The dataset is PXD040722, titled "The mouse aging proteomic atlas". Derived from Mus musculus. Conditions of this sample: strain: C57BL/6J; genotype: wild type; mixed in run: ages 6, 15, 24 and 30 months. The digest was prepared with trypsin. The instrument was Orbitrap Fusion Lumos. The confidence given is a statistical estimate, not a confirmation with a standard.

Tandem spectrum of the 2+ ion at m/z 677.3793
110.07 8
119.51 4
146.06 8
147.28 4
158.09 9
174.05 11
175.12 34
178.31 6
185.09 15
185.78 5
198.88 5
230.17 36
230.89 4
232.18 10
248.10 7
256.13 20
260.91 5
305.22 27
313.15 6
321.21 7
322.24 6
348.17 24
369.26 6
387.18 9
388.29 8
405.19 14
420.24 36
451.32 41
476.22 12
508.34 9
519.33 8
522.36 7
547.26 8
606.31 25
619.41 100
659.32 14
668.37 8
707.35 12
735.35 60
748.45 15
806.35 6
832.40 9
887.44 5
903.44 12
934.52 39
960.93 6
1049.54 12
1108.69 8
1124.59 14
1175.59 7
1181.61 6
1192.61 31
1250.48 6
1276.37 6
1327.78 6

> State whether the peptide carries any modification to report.
Yes, modified as follows: a TMTpro tag on the N-terminus and a TMTpro tag on K7.

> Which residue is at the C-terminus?
Lysine (K).

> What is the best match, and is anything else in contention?
[TMTpro]-DGEEPAK[TMTpro], probability 0.99

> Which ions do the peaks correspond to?
305.22 [cleaved tag] | 420.24 [b1] | 451.32 [y1] | 522.36 [y2] | 606.31 [b3] | 619.41 [y3] | 668.37 [precursor-H2O 2+] | 707.35 [a4] | 735.35 [b4] | 748.45 [y4] | 832.40 [b5] | 903.44 [b6] | 934.52 [y6]

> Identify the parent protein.
Arylsulfatase B (Arsb, P50429), residues 199 to 205.

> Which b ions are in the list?
b1, b3, b4, b5 and b6.